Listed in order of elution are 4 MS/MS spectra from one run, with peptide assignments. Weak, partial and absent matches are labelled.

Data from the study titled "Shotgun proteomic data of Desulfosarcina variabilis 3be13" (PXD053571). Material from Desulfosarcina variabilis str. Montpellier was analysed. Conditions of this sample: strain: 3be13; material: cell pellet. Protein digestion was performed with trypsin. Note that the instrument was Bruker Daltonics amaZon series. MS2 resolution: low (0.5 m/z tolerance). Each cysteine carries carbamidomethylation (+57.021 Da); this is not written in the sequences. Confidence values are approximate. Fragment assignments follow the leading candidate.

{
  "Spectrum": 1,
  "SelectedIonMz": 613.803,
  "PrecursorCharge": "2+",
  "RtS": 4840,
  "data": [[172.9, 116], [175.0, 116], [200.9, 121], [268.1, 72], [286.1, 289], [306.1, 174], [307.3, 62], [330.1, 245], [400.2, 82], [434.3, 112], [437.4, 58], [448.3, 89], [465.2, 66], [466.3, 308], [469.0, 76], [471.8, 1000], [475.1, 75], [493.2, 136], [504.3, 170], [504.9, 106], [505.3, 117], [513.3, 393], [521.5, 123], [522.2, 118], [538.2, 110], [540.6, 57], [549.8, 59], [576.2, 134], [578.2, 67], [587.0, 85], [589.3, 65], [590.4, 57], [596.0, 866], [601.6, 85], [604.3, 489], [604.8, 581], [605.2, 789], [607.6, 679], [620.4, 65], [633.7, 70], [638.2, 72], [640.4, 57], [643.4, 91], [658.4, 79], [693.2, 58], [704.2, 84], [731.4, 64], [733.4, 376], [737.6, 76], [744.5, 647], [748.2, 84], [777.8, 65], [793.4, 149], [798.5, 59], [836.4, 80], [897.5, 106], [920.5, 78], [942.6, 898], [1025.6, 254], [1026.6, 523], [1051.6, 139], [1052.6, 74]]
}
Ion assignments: [(175.0, "y1"), (306.1, "y2"), (330.1, "b3"), (434.3, "y3"), (465.2, "a4"), (475.1, "b4-H2O"), (493.2, "b4"), (513.3, "y8²⁺"), (604.8, "precursor-H2O²⁺"), (605.2, "precursor-NH3²⁺"), (620.4, "y5"), (733.4, "y6"), (920.5, "b8"), (1025.6, "y8"), (1051.6, "b9"), (1052.6, "b9 isotope")]
Peptide call: TVEYIDAQMR as its M+1 isotope
Estimated confidence: 0.99
Competing matches: nothing close
Explained intensity: 29%
Precursor neutral mass: 1225.591 Da (M+1 peak)

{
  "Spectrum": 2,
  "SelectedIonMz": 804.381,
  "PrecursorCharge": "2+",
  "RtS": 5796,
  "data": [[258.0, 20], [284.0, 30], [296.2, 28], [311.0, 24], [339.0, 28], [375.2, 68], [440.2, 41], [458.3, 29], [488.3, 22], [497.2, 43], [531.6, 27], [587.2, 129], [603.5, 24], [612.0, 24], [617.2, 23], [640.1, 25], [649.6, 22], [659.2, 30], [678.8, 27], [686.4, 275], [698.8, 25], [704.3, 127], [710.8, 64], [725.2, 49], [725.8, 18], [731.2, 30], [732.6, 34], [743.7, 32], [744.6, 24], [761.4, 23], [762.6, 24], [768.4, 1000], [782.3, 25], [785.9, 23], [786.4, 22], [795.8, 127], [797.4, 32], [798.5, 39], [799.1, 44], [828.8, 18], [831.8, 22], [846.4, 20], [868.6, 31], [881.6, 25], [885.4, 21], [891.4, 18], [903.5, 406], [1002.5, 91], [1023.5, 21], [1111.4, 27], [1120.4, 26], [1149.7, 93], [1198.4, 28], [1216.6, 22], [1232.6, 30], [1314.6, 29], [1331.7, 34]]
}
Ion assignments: [(375.2, "y3"), (440.2, "b5-H2O"), (458.3, "b5"), (488.3, "y4"), (587.2, "b6-H2O"), (603.5, "y5"), (686.4, "b7-H2O"), (704.3, "b7"), (732.6, "y6"), (761.4, "b8"), (795.8, "precursor-NH3²⁺"), (846.4, "y7"), (885.4, "y8-H2O"), (903.5, "y8"), (1002.5, "y9"), (1149.7, "y10"), (1232.6, "b12"), (1314.6, "b13-NH3")]
Peptide call: EAGAEFVGNEDLVEK as its M+1 isotope
Estimated confidence: 0.99
Competing matches: nothing close
Explained intensity: 43%
Precursor neutral mass: 1606.747 Da (M+1 peak)

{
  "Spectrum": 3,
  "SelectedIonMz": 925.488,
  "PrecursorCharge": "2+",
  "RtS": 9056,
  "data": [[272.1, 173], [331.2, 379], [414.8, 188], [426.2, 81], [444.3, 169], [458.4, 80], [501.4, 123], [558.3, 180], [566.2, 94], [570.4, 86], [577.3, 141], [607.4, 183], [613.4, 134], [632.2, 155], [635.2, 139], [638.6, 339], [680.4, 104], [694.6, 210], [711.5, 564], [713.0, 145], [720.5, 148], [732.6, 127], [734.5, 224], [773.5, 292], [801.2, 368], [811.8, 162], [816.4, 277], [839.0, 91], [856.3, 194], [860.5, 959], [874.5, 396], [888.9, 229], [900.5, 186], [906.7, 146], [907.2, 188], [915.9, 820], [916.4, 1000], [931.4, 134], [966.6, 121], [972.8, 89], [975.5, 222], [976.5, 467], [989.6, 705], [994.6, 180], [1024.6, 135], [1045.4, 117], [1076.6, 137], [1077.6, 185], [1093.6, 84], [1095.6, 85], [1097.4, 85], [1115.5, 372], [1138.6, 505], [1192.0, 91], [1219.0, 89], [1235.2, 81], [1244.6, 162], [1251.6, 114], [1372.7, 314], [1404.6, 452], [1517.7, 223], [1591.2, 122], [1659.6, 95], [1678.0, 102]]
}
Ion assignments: [(577.3, "y5"), (711.5, "b7"), (773.5, "y7"), (839.0, "y15²⁺"), (860.5, "y8"), (874.5, "b8"), (916.4, "precursor-H2O²⁺"), (975.5, "y9"), (989.6, "b9"), (1076.6, "b10"), (1138.6, "y10"), (1251.6, "y11")]
Peptide call: GDQLALIYDSPVTDTIK as its M+1 isotope
Estimated confidence: 0.65
Competing matches: ADQVALIYDSPVTDTIK as its M+1 isotope (prob. 0.20)
The evidence is split between these peptides.
Precursor neutral mass: 1848.961 Da (M+1 peak)

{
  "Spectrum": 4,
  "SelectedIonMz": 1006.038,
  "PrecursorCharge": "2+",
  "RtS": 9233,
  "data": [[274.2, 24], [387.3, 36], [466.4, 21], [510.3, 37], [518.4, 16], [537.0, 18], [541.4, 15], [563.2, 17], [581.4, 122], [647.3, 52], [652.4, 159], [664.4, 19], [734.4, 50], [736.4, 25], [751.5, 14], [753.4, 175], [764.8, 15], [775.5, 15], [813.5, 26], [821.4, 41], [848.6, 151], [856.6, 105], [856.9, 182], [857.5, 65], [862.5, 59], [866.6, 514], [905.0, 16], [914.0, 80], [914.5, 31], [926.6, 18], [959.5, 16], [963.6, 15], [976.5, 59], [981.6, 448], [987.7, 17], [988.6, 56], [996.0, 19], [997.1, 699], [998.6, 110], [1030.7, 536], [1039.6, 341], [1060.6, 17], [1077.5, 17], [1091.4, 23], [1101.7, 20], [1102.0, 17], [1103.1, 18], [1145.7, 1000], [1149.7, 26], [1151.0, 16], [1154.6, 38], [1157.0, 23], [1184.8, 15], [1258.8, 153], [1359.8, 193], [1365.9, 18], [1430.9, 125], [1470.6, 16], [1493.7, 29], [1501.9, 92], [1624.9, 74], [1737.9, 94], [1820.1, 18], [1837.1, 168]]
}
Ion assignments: [(274.2, "y2"), (387.3, "y3"), (510.3, "b5"), (518.4, "y4"), (581.4, "b6"), (647.3, "y5"), (652.4, "b7"), (736.4, "b8-NH3"), (753.4, "b8"), (775.5, "y6"), (848.6, "b9-H2O"), (856.9, "y16²⁺"), (862.5, "y7"), (866.6, "b9"), (914.0, "y17²⁺"), (963.6, "b10-H2O"), (981.6, "b10"), (997.1, "precursor-H2O²⁺"), (1030.7, "y9"), (1060.6, "b11-H2O"), (1145.7, "y10"), (1149.7, "b12"), (1258.8, "y11"), (1359.8, "y12"), (1430.9, "y13"), (1493.7, "b15"), (1501.9, "y14"), (1624.9, "b16"), (1737.9, "b17"), (1837.1, "b18")]
Peptide call: LADPIAATIDPASQQ[Deamidated]MIVR
Estimated confidence: 0.75
Competing matches: LADPIAATIDPASQ[Deamidated]QMIVR (prob. 0.25)
Same sequence; the site is what is uncertain.
Precursor neutral mass: 2010.061 Da